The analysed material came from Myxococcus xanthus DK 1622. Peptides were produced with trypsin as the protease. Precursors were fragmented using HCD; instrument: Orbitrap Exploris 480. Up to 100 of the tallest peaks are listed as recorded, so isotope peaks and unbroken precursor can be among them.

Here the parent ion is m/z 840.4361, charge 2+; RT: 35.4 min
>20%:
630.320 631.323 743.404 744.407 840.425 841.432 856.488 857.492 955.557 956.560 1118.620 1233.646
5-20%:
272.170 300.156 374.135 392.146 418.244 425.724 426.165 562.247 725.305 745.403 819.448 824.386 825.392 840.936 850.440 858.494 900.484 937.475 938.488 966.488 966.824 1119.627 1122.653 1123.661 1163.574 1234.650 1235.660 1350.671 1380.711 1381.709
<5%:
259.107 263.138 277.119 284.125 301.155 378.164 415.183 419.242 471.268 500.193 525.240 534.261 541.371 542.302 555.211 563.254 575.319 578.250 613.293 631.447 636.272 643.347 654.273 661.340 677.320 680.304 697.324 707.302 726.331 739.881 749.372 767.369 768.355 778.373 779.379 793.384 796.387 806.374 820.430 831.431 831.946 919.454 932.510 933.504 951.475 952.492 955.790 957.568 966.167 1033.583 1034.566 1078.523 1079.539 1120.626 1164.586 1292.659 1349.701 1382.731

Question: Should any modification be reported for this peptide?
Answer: No, none to report.

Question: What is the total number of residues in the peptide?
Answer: Residue count: 15.

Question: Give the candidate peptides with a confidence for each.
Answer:
1) GLEFDYVILPDATAR 99%

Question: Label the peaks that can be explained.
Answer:
418.244	y4
630.320	y6
743.404	y7
856.488	y8
955.557	y9
1118.620	y10
1233.646	y11
1380.711	y12
300.156	b3
562.247	b5
725.305	b6
824.386	b7
937.475	b8
613.293	y6-NH3
707.302	b6-H2O
806.374	b7-H2O
919.454	b8-H2O
796.387	a7
831.431	precursor-H2O++
259.107	EF-H2O internal
263.138	YV internal
277.119	EF internal
284.125	PDA internal
374.135	EFD-H2O internal
378.164	DYV internal
392.146	EFD internal
426.165	FDY internal
555.211	EFDY internal
563.254	b5 isotope
631.323	y6 isotope
744.407	y7 isotope
745.403	y7 2nd isotope
825.392	b7 isotope
857.492	y8 isotope
858.494	y8 2nd isotope
956.560	y9 isotope
957.568	y9 2nd isotope
1119.627	y10 isotope
1120.626	y10 2nd isotope
1234.650	y11 isotope
1235.660	y11 2nd isotope
1381.709	y12 isotope

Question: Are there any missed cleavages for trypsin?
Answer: Zero missed sites.

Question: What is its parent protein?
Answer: DNA 3'-5' helicase II (BHS09_27440, A0AAE6G3R7), residues 648 to 662.

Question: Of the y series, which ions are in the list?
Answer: y4, y6, y7, y8, y9, y10, y11 and y12.